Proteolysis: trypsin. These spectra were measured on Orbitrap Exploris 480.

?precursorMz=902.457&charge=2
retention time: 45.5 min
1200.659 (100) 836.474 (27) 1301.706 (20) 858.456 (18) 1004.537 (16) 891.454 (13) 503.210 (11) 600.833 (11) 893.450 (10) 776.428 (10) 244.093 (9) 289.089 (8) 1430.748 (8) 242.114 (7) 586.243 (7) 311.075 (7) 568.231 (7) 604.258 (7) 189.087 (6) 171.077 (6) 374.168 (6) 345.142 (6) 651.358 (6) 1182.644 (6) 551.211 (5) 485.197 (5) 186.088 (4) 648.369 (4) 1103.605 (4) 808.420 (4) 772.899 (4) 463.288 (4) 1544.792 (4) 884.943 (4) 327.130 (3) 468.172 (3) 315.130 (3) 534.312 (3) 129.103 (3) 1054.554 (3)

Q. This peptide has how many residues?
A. 17 residues in total.

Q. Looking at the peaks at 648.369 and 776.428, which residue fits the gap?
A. Delta = 128.059; match: glutamine (Q) (residue mass 128.059).

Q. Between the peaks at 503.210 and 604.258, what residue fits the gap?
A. The gap amounts to 101.048; the matching residue is threonine (T) at residue mass 101.048.

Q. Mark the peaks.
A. 129.103 [y1-H2O]; 171.077 [b2-H2O]; 186.088 [internal AN]; 189.087 [b2]; 242.114 [b3-H2O]; 244.093 [internal NE]; 315.130 [internal ANE]; 327.130 [internal NET-H2O]; 345.142 [internal NET]; 374.168 [b4]; 463.288 [y4]; 485.197 [b5-H2O]; 503.210 [b5]; 586.243 [b6-H2O]; 600.833 [y11++]; 604.258 [b6]; 648.369 [y6]; 651.358 [y12++]; 772.899 [y14++]; 776.428 [y7]; 808.420 [y15++]; 891.454 [y8]; 893.450 [precursor-H2O++]; 1004.537 [y9]; 1103.605 [y10]; 1182.644 [y11-H2O]; 1200.659 [y11]; 1301.706 [y12]; 1430.748 [y13]; 1544.792 [y14]

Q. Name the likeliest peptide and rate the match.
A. TSANETPVLDQNASTKK (very strong, 99%)

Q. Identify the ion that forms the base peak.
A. Identity of m/z 1200.659: y11 - the last 11 residues (PVLDQNASTKK), charge 1+.

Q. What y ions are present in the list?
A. y4, y6, y7, y8, y9, y10, y11, y12, y13, y14 and y15.

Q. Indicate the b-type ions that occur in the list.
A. b2, b4, b5 and b6.